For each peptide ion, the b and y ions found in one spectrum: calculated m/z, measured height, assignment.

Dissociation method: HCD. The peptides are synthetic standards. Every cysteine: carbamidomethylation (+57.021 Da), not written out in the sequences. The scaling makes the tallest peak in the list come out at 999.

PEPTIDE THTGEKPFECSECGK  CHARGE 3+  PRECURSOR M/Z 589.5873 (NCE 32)
> 147.113 70 y1
> 204.134 120 y2
> 239.114 999 b2
> 340.162 130 b3
> 364.165 220 y3
> 376.190 20 b7²⁺
> 449.725 30 b8²⁺
> 493.208 60 y4
> 514.246 30 b9²⁺
> 526.226 50 b5
> 557.221 230 y9²⁺
> 621.268 160 y10²⁺
> 654.321 30 b6
> 702.298 20 b12²⁺
> 714.300 200 y12²⁺
> 740.270 260 y6
> 764.824 799 y13²⁺
> 869.313 210 y7
> 1016.381 160 y8
> 1113.434 689 y9
> 1241.529 30 y10

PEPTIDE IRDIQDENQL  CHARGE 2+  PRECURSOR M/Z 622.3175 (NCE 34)
> 132.102 170 y1
> 260.160 80 y2
> 270.192 90 b2
> 313.685 50 b5²⁺
> 371.198 100 b6²⁺
> 385.219 270 b3
> 435.719 50 b7²⁺
> 492.741 90 b8²⁺
> 498.303 390 b4
> 556.770 220 b9²⁺
> 626.362 909 b5
> 741.389 999 b6
> 870.432 759 b7
> 984.474 619 b8
> 1112.533 140 b9

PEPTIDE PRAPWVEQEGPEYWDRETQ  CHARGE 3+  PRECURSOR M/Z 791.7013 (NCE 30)
> 147.076 999 y1
> 248.124 200 y2
> 254.161 200 b2
> 304.669 90 b5²⁺
> 325.198 140 b3
> 354.203 100 b6²⁺
> 418.724 210 b7²⁺
> 482.754 210 b8²⁺
> 533.268 310 y4
> 547.275 210 b9²⁺
> 575.786 170 b10²⁺
> 608.330 589 b5
> 612.270 390 y9²⁺
> 640.781 140 y10²⁺
> 648.295 529 y5
> 688.833 240 b12²⁺
> 707.399 749 b6
> 834.374 889 y6
> 836.441 669 b7
> 964.500 290 b8
> 997.437 619 y7
> 1063.490 150 b17²⁺
> 1093.542 380 b9
> 1114.014 70 b18²⁺
> 1126.480 120 y8
> 1150.564 460 b10
> 1223.533 470 y9
> 1280.554 500 y10
> 1376.659 70 b12
> 1409.597 130 y11

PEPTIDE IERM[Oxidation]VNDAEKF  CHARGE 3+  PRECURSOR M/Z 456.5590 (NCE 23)
> 166.086 230 y1
> 243.134 170 b2
> 247.634 10 y4²⁺
> 273.639 110 b4²⁺
> 294.181 160 y2
> 305.148 20 y5²⁺
> 323.173 140 b5²⁺
> 362.169 70 y6²⁺
> 380.195 340 b6²⁺
> 399.235 20 b3
> 411.703 20 y7²⁺
> 423.224 230 y3
> 437.708 400 b7²⁺
> 473.227 60 b8²⁺
> 494.261 300 y4
> 537.748 30 b9²⁺
> 546.270 100 b4
> 563.271 609 y9²⁺
> 601.795 30 b10²⁺
> 609.288 450 y5
> 627.793 999 y10²⁺
> 645.339 150 b5
> 723.331 240 y6
> 759.382 30 b6
> 822.399 10 y7
> 874.409 20 b7
> 945.446 20 b8
> 1074.488 60 b9

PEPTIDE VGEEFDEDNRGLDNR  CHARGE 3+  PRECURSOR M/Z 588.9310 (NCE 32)
> 157.097 140 b2
> 175.119 30 y1
> 286.140 60 b3
> 289.162 480 y2
> 404.189 20 y3
> 415.182 20 b4
> 422.723 250 y7²⁺
> 480.236 60 y8²⁺
> 544.758 190 y9²⁺
> 574.294 30 y5
> 602.271 220 y10²⁺
> 675.805 380 y11²⁺
> 740.327 330 y12²⁺
> 795.837 50 b14²⁺
> 804.848 210 y13²⁺
> 833.359 999 y14²⁺
> 844.438 10 y7
> 1191.491 40 b10

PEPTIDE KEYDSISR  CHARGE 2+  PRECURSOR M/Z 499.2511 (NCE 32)
> 175.119 70 y1
> 258.145 70 b2
> 262.151 50 y2
> 375.235 20 y3
> 462.267 390 y4
> 536.235 30 b4
> 577.294 280 y5
> 740.357 999 y6
> 869.400 989 y7

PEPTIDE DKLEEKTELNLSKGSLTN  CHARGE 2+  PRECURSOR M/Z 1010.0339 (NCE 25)
> 234.108 156 y2
> 244.129 156 b2
> 357.213 120 b3
> 486.256 241 b4
> 615.298 241 b5
> 619.341 301 y6
> 706.373 385 y7
> 743.393 301 b6
> 764.914 217 b13²⁺
> 793.425 169 b14²⁺
> 819.457 169 y8
> 836.941 193 b15²⁺
> 844.441 180 b7
> 893.483 999 b16²⁺
> 933.500 277 y9
> 944.007 999 b17²⁺
> 952.520 493 y17²⁺
> 973.484 313 b8
> 1046.584 144 y10
> 1086.568 169 b9
> 1175.627 132 y11
> 1276.674 180 y12
> 1313.695 120 b11
> 1404.769 132 y13

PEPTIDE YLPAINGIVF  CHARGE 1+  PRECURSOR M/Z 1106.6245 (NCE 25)
> 265.155 20 y2
> 277.155 50 b2
> 374.207 20 b3
> 445.245 220 b4
> 549.303 150 y5
> 558.329 240 b5
> 662.387 70 y6
> 672.372 120 b6
> 729.393 350 b7
> 830.477 999 y8
> 842.477 679 b8
> 941.545 400 b9
> 943.561 20 y9

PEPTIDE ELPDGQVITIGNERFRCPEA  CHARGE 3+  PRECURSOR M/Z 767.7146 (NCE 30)
> 243.134 175 b2
> 316.150 27 y3
> 468.229 27 y7²⁺
> 476.181 27 y4
> 589.772 13 y9²⁺
> 618.283 135 y10²⁺
> 674.825 81 y11²⁺
> 725.349 500 y12²⁺
> 779.350 13 y6
> 781.891 958 y13²⁺
> 831.425 769 y14²⁺
> 895.454 148 y15²⁺
> 923.965 756 y16²⁺
> 935.452 13 y7
> 981.479 634 y17²⁺
> 1030.005 999 y18²⁺

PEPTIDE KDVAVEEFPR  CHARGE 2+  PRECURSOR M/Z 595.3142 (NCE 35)
> 175.119 120 y1
> 244.129 440 b2
> 272.172 250 y2
> 343.198 310 b3
> 414.235 170 b4
> 419.240 390 y3
> 513.303 80 b5
> 531.267 20 y9²⁺
> 548.283 360 y4
> 642.346 20 b6
> 677.325 639 y5
> 771.388 20 b7
> 776.394 669 y6
> 847.431 999 y7
> 918.457 10 b8
> 946.499 699 y8
> 1061.526 839 y9